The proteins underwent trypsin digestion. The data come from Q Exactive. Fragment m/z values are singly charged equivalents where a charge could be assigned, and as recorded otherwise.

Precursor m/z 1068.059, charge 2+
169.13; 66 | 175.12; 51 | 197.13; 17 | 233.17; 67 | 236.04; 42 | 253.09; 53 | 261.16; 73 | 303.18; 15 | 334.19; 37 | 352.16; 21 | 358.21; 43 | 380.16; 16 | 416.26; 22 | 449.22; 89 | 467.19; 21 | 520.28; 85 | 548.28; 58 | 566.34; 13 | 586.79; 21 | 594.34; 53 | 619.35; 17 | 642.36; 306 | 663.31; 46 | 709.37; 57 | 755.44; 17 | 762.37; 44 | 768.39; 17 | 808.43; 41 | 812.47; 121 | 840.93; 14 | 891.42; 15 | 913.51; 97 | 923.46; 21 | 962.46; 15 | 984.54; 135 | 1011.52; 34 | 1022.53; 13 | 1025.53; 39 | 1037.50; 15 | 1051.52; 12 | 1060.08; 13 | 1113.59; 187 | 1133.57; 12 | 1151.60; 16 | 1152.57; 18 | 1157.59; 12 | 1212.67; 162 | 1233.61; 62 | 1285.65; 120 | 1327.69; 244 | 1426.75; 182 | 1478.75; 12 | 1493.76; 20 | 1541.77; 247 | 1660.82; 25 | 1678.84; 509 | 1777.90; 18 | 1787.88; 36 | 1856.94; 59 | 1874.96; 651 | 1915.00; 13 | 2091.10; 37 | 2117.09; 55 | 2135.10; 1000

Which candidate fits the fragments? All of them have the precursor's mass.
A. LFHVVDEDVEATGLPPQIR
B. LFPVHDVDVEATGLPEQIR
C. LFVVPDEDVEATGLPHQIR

Candidate B. Tally of matched b and y ions: 5 for A, 24 for B and 5 for C.

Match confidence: 99%
Annotation:
175.12 → y1
416.26 → y3
642.36 → y5
755.44 → y6
812.47 → y7
913.51 → y8
984.54 → y9
1113.59 → y10
1212.67 → y11
1327.69 → y12
1426.75 → y13
1541.77 → y14
1678.84 → y15
1777.90 → y16
1874.96 → y17
1011.52 → y18^2
261.16 → b2
358.21 → b3
594.34 → b5
709.37 → b6
808.43 → b7
923.46 → b8
1022.53 → b9
1493.76 → b14
1660.82 → y15-H2O
1856.94 → y17-H2O
1133.57 → b10-H2O
233.17 → a2
566.34 → a5
2135.10 → p
169.13 → internal PV-CO
197.13 → internal PV
253.09 → internal HD
334.19 → internal PVH
352.16 → internal VHD
449.22 → internal PVHD
467.19 → internal HDVD
548.28 → internal PVHDV
663.31 → internal PVHDVD